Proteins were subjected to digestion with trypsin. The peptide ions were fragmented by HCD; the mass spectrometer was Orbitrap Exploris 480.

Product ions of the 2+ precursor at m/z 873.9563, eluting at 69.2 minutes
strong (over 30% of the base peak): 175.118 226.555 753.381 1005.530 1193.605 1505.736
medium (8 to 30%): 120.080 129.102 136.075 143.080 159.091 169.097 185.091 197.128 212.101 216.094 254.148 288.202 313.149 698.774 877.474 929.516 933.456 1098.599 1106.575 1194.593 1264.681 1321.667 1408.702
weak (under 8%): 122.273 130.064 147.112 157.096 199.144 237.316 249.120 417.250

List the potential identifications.
- AAVPSGASTGAFEAIELR, very high

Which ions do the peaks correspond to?
175.12 is y1 | 288.20 is y2 | 417.25 is y3 | 877.47 is y7 | 1005.53 is y9 | 1106.58 is y10 | 1193.61 is y11 | 1321.67 is y13 | 1408.70 is y14 | 1505.74 is y15 | 753.38 is y15^2+ | 143.08 is b2 | 157.10 is internal PS-28 | 185.09 is internal PS | 197.13 is internal VP | 216.09 is internal SGA | 313.15 is internal PSGA | 120.08 is immonium F